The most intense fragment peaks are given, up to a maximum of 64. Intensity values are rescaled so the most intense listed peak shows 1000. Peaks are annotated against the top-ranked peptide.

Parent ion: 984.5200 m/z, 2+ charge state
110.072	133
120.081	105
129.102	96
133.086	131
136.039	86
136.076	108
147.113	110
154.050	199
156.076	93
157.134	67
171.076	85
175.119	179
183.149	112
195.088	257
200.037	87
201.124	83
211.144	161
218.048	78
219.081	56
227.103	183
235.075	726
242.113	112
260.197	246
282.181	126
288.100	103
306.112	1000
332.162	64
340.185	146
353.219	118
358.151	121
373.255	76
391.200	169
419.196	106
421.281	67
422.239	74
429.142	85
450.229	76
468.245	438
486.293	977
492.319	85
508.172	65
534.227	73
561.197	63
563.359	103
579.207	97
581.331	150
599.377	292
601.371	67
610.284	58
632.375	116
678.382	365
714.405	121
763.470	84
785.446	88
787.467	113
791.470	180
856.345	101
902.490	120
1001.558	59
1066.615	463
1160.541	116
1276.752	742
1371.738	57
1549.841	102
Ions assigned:
y1-H2O 129.102
y1 147.113
b2-CH4SO 171.076
PL-CO internal 183.149
PL internal 211.144
M(+15.99)A internal 219.081
PE internal 227.103
b2 235.075
b3-CH4SO 242.113
y2 260.197
APL internal 282.181
b3-H2O 288.100
b3 306.112
M(+15.99)AI internal 332.162
IPE internal 340.185
PLAA internal 353.219
a4 391.200
b4 419.196
PLPL internal 421.281
PLAAD internal 468.245
y4 486.293
PLPLA internal 492.319
b5 534.227
PLPLAA internal 563.359
PLAADI internal 581.331
y5 599.377
y6 714.405
y7 785.446
y10 1066.615
y12 1276.752
y15 1549.841
Putative peptide: SM(+15.99)AIDSAPLPLAADIPEIK
Reliability: 99%
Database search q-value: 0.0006

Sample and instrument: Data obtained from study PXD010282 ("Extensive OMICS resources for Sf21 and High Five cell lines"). The study covers Spodoptera frugiperda and Trichoplusia ni. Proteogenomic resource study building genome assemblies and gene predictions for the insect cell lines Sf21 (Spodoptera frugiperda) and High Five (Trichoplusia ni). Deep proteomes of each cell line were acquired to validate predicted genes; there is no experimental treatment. Sample conditions: strain: Sf21; material: cells; extract: tryptic peptides, high pH reversed-phase prefractionated; method: MaxQuant Andromeda peak list, HCD FTMS. Protein cleavage by trypsin. Where isotope peaks gave a fragment's charge, it was converted to its singly charged m/z.